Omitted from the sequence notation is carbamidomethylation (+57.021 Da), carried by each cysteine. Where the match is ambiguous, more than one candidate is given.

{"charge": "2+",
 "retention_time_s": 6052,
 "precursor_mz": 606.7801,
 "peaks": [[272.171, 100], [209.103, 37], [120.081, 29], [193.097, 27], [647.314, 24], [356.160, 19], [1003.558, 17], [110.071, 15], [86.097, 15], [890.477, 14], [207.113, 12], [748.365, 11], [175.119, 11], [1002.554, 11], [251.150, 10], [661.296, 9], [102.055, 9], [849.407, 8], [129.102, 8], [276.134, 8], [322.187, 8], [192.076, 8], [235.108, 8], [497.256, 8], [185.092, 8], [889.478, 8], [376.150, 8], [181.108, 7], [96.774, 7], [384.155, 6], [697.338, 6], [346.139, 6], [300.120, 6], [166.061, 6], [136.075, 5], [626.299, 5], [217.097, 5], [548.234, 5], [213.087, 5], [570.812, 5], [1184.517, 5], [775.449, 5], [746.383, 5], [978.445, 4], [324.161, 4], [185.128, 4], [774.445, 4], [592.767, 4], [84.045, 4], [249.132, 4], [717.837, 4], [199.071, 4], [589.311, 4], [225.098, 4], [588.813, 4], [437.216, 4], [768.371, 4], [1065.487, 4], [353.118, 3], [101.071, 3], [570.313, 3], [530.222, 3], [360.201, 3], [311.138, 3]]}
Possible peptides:
1) FSETTPYDPR: 99%
Intensity explained: 42% | Bond coverage: 7 of 9 | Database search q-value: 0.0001 | Precursor neutral mass: 1211.546 Da | Residues the ladder does not order: P6-D8
Explained peaks:
272.171,y2
120.081,immonium F
647.314,y5
207.113,a2
748.365,y6
175.119,y1
102.055,immonium E
849.407,y7
235.108,b2
376.150,internal PYD
346.139,b3-H2O
136.075,immonium Y
217.097,b2-H2O
548.234,b5-H2O
978.445,y8
324.161,y5^2
84.045,immonium E-H2O
1065.487,y9

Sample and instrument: Digestion enzyme: trypsin. Mass spectrometer Q Exactive, fragmentation HCD.